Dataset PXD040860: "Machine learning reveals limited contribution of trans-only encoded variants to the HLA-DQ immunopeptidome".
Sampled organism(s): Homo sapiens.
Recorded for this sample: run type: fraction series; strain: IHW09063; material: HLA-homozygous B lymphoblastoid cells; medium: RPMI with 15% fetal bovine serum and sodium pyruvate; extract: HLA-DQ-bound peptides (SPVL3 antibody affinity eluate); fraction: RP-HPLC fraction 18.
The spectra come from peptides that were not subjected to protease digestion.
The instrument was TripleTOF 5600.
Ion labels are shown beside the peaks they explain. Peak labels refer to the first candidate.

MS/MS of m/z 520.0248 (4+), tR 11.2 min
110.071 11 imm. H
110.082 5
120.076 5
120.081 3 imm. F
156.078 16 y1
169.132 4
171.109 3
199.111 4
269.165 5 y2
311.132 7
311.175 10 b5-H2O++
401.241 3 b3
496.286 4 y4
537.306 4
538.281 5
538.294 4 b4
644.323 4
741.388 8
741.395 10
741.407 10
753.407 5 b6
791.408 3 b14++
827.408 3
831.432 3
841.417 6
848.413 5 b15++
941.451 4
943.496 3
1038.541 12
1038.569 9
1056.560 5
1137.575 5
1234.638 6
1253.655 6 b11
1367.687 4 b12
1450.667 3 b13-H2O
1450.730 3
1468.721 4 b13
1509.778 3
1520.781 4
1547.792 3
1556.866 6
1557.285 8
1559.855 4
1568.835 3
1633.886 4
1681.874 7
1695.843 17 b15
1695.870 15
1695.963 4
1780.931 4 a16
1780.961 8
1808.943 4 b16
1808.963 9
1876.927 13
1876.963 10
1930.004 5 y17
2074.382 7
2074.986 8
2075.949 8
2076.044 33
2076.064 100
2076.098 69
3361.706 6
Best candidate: FPRHTNASARDNTINLIH (confident)
Modified residues: none
Formula: C89H141N31O27
Explained intensity: 20%
Backbone bonds with an ion: 11 of 17
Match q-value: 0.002
Protein match: Actin-related protein 2/3 complex subunit 2 (ARPC2, O15144)
Precursor neutral mass: 2076.070 Da
Order taken from the database: P2-R3, T5-N6, A7-D11